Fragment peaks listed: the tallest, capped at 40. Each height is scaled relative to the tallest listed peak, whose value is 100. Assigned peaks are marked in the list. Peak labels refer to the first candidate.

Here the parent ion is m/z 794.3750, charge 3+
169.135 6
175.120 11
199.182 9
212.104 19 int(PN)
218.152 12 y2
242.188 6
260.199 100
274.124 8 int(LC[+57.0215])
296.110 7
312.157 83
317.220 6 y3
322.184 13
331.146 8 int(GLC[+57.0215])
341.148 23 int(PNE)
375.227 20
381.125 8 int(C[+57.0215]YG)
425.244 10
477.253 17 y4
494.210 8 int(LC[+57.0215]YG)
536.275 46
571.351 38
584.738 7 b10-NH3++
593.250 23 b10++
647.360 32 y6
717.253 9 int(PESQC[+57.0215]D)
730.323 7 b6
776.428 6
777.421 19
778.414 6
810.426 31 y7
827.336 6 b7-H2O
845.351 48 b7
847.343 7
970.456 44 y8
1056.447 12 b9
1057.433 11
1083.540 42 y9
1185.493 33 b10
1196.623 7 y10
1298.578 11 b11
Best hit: KPESQC[+57.0215]DPNEILC[+57.0215]YGLC[+57.0215]VAK [high, 99%]
Modifications: carbamidomethylation on C6, carbamidomethylation on C13 and carbamidomethylation on C17
Error: +7.1 ppm
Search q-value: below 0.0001
Source protein: EGF-like domain-containing protein (692651, A0A8R2R6E2)

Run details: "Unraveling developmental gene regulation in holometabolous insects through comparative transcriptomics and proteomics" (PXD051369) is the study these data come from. Organism(s): Bombyx mori. The sample: material: whole animal; time: egg, freshly laid (white); stage: egg. Protein digestion was performed with trypsin. The mass spectrometer used was Orbitrap Exploris 480, with HCD as the fragmentation method.